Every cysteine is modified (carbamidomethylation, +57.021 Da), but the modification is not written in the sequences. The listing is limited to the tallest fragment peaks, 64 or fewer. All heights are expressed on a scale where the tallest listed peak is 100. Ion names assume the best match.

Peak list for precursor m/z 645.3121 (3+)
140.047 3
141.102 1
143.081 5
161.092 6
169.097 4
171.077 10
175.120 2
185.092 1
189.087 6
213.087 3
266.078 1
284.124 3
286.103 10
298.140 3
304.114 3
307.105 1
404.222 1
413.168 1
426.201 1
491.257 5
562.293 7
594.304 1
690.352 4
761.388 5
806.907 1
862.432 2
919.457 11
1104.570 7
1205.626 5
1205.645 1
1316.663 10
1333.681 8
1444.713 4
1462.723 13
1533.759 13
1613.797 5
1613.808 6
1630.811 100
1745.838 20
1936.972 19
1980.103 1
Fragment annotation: y1 +R (175.12) | y3 +TQ (404.22) | y4 +S (491.26) | y5 +A (562.29) | y6 +Q (690.35) | y7 +A (761.39) | y8 +T (862.43) | y9 +G (919.46) | y11 +GK (1104.57) | y12 +T (1205.63) | y13 +Q (1333.68) | y14 +E (1462.72) | y15 +A (1533.76) | y16 +P (1630.81) | y17 +D (1745.84) | b2 +ST (189.09) | b3 +D (304.11) | y12-H2O++ (594.30) | y13-NH3 (1316.66) | y14-H2O (1444.71) | y16-NH3 (1613.80) | y16-H2O++ (806.91) | b2-H2O (171.08) | b3-H2O (286.10) | a2 (161.09) | int PA-CO (141.10) | int PA (169.10) | int DP-CO (185.09) | int DP (213.09) | int DPA (284.12) | int PAE (298.14) | int DPAE (413.17) | int PAEQ (426.20)
Sequence: STDPAEQTGKGTAQASTQR
Chance of being right: 99%
Formula: C76H128N26O33
Calculated monoisotopic mass: 1932.9137 Da
Precursor error: +0.4 ppm
Matched intensity: 88%
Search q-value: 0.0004
Stretches of unproven order: S1-T2, G9-K10, T17-Q18

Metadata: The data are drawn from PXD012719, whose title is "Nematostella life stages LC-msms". In terms of species, the sample is from Nematostella vectensis. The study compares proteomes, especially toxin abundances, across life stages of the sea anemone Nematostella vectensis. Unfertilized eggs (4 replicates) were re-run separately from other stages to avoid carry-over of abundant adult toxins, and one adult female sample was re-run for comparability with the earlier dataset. The proteins were cleaved with trypsin. Which instrument? Q Exactive. These are deconvoluted peaks, so an ion of higher charge, the precursor included, can appear at its 1+ m/z.